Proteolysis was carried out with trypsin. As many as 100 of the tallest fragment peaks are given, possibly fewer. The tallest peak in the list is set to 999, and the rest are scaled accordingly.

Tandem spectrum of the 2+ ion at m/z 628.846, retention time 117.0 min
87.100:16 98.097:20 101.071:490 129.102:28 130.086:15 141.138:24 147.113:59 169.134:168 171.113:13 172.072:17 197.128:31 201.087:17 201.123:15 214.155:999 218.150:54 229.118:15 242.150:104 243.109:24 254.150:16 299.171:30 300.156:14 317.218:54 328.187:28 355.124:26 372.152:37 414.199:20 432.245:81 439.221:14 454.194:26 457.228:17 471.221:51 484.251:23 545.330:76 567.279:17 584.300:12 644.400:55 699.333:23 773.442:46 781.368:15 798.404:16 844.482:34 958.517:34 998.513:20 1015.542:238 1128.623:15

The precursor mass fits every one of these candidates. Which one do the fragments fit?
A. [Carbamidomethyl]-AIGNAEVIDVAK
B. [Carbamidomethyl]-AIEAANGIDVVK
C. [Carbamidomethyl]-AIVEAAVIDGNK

[Carbamidomethyl]-AIGNAEVIDVAK, choice A. How many b and y ions does each candidate match? 14 for A, 4 for B and 4 for C.

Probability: 90%
Ions assigned: [(101.071, "a1"), (129.102, "y1-H2O"), (130.086, "y1-NH3"), (147.113, "y1"), (171.113, "internal-IG"), (172.072, "internal-GN"), (201.087, "internal-AE"), (201.123, "y2-NH3"), (214.155, "a2"), (218.150, "y2"), (229.118, "internal-EV"), (242.150, "b2"), (243.109, "internal-GNA"), (299.171, "b3"), (300.156, "internal-AEV"), (317.218, "y3"), (328.187, "internal-VID"), (372.152, "internal-GNAE"), (414.199, "internal-NAEV"), (432.245, "y4"), (457.228, "internal-EVID"), (484.251, "b5"), (545.330, "y5"), (644.400, "y6"), (773.442, "y7"), (844.482, "y8"), (958.517, "y9"), (998.513, "y10-NH3"), (1015.542, "y10"), (1128.623, "y11")]